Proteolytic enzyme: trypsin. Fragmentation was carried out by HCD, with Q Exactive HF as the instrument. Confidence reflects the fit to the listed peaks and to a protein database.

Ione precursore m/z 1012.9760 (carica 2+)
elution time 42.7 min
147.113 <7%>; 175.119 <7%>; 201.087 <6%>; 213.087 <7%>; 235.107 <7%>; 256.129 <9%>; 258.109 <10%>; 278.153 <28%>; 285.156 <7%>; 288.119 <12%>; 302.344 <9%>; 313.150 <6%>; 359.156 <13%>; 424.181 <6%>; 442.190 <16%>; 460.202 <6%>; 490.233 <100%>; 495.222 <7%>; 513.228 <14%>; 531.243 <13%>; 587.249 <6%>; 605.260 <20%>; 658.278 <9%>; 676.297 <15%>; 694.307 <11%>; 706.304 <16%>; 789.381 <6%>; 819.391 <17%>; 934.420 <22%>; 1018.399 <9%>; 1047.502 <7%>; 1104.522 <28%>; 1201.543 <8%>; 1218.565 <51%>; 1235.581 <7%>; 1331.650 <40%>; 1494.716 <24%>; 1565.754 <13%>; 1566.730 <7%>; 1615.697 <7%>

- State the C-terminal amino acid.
  Residue: lysine (K).

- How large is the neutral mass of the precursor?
  2023.937 Da, i.e. (m/z − 1.00728) × 2.

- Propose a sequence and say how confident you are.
  ATTGEAYINGLDLTDPDMK
ID confidence: 99%

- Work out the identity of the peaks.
  147.113: y1
201.087: EA internal
213.087: DP internal
235.107: AY internal
256.129: b3-H2O
258.109: GEA internal
278.153: y2
285.156: ING internal
288.119: TGE internal
313.150: b4-H2O
359.156: TGEA internal
442.190: b5-H2O
460.202: b5
490.233: y4
513.228: b6-H2O
531.243: b6
587.249: y5-H2O
605.260: y5
676.297: b7-H2O
694.307: b7
706.304: y6
789.381: b8-H2O
819.391: y7
934.420: y8
1047.502: y9
1104.522: y10
1201.543: y11-NH3
1218.565: y11
1331.650: y12
1494.716: y13
1565.754: y14